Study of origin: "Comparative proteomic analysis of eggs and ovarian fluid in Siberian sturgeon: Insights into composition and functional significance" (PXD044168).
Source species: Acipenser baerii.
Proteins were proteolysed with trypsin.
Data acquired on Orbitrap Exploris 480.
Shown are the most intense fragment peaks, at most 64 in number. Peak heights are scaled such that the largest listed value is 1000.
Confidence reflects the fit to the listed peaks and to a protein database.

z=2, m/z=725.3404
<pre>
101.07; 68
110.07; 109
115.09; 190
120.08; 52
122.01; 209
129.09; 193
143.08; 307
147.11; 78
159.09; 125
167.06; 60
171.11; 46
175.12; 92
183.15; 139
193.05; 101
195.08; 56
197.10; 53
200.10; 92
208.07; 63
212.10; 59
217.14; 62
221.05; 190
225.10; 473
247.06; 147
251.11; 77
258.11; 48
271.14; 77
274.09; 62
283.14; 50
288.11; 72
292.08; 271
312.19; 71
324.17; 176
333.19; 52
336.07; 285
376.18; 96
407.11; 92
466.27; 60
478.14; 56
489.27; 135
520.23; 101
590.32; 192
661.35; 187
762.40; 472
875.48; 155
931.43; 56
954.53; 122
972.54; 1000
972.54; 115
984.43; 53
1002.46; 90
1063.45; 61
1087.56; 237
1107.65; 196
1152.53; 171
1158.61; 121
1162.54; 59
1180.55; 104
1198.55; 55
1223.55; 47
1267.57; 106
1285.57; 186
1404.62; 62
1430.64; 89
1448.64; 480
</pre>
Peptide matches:
  AAC[+45.9877]ADPITATLNDK, probability 0.99
Mods: methylthio (MMTS) blocking on C3
Calculated monoisotopic mass: 1448.6640 Da
Matched intensity: 43%
Cleavages seen: 10 of 13
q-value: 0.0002
Source protein: Transcobalamin-2-like (TCN2, A0AAD8CZS2)
Observed mass: 1448.666 Da
Ion assignments:
  115.09 a2
  147.11 y1
  292.08 b3
  312.19 internal-PIT
  336.07 internal-C[+45.9877]AD
  376.18 y3
  407.11 internal-AC[+45.9877]AD
  478.14 b5
  489.27 y4
  590.32 y5
  661.35 y6
  762.40 y7
  875.48 y8
  954.53 y9-H2O
  972.54 y9
  1087.56 y10
  1158.61 y11
  1285.57 b13-H2O